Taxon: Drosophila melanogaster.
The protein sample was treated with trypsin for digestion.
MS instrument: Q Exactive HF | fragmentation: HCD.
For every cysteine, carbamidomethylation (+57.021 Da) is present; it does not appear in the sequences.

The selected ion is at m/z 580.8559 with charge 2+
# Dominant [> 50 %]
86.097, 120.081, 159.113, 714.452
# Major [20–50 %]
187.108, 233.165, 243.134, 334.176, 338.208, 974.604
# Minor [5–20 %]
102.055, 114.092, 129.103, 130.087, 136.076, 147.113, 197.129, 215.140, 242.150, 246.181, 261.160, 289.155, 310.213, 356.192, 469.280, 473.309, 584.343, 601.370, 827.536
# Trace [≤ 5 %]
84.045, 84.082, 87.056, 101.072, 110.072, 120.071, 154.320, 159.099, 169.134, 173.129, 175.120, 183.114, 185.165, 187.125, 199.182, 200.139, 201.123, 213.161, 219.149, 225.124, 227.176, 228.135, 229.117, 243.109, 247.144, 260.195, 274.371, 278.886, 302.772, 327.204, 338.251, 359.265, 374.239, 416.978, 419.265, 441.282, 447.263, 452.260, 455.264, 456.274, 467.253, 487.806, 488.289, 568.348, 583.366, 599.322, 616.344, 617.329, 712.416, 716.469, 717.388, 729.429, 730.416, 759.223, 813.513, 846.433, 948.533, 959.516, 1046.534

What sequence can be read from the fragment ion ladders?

A precursor at m/z 580.8559 with charge 2+ means a neutral mass of 1159.697 Da.

The y ladder begins at 19.018 (water plus a proton) and is read from the C-terminus:
y1 147.113: +128.095 = K
y2 246.181: +99.068 = V
y3 359.265: +113.084 = L/I
y4 473.309: +114.044 = N
y5 601.370: +128.061 = Q
y6 714.452: +113.082 = L/I
y7 827.536: +113.084 = L/I
y8 974.604: +147.068 = F
Delta (MH+ - last y): 186.10 = a gap consistent with S + V

b ions in order from the N-terminus, measured from a proton (1.007):
b2 187.108: +186.101 = a gap consistent with S + V
b3 334.176: +147.068 = F
b4 447.263: +113.087 = L/I

From these steps alone: {186.101}FLLQNLVK. Leu and Ile weigh the same, so both are written L.

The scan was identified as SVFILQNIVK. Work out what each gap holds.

Gap 186.101 -> SV (186.100)
Its calculated mass is 1159.696 Da, and the precursor gives 1159.697.

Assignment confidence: confident
Identified fragments: 84.045 Imm-Q-NH3, 84.082 Imm-K-NH3, 86.097 Imm-L/I, 87.056 Imm-N, 101.072 Imm-Q, 120.081 Imm-F, 129.103 y1-H2O, 130.087 y1-NH3, 147.113 y1, 159.113 a2, 185.165 int(IV-CO), 187.108 b2, 199.182 int(IL-CO), 200.139 int(NI-CO), 213.161 int(IV), 219.149 int(VF-CO), 227.176 int(IL), 228.135 int(NI), 233.165 int(FI-CO), 242.150 int(LQ), 243.109 int(QN), 246.181 y2, 247.144 int(VF), 261.160 int(FI), 327.204 int(NIV), 334.176 b3, 356.192 int(LQN), 359.265 y3, 419.265 a4, 447.263 b4, 455.264 int(QNIV), 469.280 int(ILQN), 473.309 y4, 487.806 y8^2, 584.343 y5-NH3, 601.370 y5, 714.452 y6, 827.536 y7, 974.604 y8